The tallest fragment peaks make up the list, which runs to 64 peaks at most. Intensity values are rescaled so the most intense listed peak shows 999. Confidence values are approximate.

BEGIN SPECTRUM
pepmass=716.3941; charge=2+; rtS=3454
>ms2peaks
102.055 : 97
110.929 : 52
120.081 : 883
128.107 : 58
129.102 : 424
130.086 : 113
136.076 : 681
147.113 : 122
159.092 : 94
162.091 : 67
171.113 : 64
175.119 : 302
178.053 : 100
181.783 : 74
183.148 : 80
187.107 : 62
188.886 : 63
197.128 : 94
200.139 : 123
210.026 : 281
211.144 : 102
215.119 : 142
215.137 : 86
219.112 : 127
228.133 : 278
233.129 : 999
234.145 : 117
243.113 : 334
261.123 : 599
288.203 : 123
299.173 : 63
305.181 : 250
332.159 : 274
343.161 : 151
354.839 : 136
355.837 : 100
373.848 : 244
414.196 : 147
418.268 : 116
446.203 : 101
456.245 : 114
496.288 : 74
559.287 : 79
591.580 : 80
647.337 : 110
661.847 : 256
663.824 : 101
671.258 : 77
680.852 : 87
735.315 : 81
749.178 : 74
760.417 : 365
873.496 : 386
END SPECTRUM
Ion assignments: y1 +K 147.11, y2 +S 234.15, y3 +A 305.18, y4 +I 418.27, y6 +ND 647.34, y7 +L 760.42, y8 +L 873.50, b2 +(ac)-AF 261.12, b3 +A 332.16, b4 +N 446.20, b5 +I 559.29, y1-H2O 129.10, y1-NH3 130.09, b2-H2O 243.11, a2 233.13, internal-NI-CO 200.14, internal-FA 219.11, internal-NI 228.13, internal-ANI 299.17, internal-LND 343.16, internal-NDIA 414.20, internal-LLND 456.25, Imm-F 120.08
Top candidate: (ac)-AFANILLNDIASK
Estimated probability: 99%
Monoisotopic mass: 1430.7769 Da
Mass error: -2.3 ppm
Explained intensity: 61%
Bonds covered: 10 of 12
From protein: Dynein axonemal heavy chain 12 (DNAH12, Q6ZR08)
Protein positions: 486-498
Precursor neutral mass: 1430.774 Da
Stretches of unproven order: A1-F2, N8-D9

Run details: Sample source (organism): Homo sapiens. Experimental condition: material: ejaculated spermatozoa. Proteins were subjected to digestion with trypsin. Fragmentation | HCD.